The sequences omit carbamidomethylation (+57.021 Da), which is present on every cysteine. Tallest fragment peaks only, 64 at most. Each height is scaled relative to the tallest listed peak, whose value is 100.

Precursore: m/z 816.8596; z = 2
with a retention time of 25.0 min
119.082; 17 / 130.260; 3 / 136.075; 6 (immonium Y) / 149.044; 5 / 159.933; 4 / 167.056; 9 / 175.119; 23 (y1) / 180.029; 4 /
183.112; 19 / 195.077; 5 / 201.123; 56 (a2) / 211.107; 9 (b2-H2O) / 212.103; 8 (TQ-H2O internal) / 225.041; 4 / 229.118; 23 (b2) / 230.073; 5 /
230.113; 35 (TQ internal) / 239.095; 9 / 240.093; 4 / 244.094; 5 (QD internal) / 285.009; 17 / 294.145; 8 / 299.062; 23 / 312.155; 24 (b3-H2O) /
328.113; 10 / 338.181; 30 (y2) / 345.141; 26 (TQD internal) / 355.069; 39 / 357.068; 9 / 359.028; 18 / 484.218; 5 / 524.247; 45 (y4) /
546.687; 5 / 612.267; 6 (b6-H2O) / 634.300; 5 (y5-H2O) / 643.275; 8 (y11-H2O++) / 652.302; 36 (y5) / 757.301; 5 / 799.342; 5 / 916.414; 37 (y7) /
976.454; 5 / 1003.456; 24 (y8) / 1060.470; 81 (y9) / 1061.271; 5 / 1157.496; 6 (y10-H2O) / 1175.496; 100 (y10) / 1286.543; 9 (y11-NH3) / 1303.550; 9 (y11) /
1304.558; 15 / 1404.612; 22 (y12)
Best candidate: EVTQDGSTYQGEYR
Estimated confidence: very high
PTMs: none | Chemical formula: C68H101N19O28 | Error: -1.0 ppm | Backbone bonds with an ion: 10 of 13 | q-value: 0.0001 | From protein: MORN repeat-containing protein (TGGT1_207830, A0A125YQH1) | Taxon: Toxoplasma gondii

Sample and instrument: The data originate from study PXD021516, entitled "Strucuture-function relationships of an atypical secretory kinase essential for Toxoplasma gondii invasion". Biological source: Toxoplasma gondii GT1. The digesting enzyme was trypsin. Note that the instrument was Q Exactive Plus.